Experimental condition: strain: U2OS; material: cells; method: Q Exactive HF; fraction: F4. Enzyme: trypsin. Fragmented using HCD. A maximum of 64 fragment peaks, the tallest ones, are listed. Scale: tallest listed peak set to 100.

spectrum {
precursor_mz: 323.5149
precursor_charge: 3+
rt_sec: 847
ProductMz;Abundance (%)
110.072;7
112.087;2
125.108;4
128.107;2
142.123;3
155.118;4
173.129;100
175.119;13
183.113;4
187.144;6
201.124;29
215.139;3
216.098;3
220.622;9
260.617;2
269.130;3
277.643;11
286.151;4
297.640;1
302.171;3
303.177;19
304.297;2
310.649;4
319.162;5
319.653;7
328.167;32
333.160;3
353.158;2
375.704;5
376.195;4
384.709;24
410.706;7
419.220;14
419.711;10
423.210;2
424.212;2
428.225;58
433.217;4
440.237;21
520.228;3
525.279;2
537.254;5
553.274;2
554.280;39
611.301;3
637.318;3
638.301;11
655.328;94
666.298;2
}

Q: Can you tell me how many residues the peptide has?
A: 8 residues.

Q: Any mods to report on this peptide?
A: None to report.

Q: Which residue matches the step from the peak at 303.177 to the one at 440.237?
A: Observed difference: 137.060. Matching residue: histidine (H). Residue mass: 137.059.

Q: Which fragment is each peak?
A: 175.119 y1 +R, 303.177 y2 +Q, 440.237 y3 +H, 220.622 y3++, 554.280 y4 +N, 277.643 y4++, 655.328 y5 +T, 328.167 y5++, 384.709 y6++ +L, 428.225 y7++ +S, 201.124 b2 +LS, 286.151 y2-NH3, 423.210 y3-NH3, 537.254 y4-NH3, 269.130 y4-NH3++, 637.318 y5-H2O, 638.301 y5-NH3, 319.162 y5-H2O++, 319.653 y5-NH3++, 375.704 y6-H2O++, 376.195 y6-NH3++, 419.220 y7-H2O++, 419.711 y7-NH3++, 183.113 b2-H2O, 173.129 a2, 187.144 internal-LT-CO, 215.139 internal-LT, 216.098 internal-TN, 302.171 internal-SLT, 353.158 internal-TNH, 110.072 immonium H, 112.087 immonium R-NH3

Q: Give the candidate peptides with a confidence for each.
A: LSLTNHQR
Reliability: 99%

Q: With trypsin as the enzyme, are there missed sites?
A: No missed cleavages.

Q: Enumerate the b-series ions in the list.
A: b2.

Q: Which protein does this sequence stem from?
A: Zinc finger protein 84 (ZNF84, P51523), residues 500 to 507; it is shared, with other genes numbering 1.

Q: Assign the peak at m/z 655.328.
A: The ion observed at m/z 655.328 is y5. It represents the last 5 residues (TNHQR), charge 1+.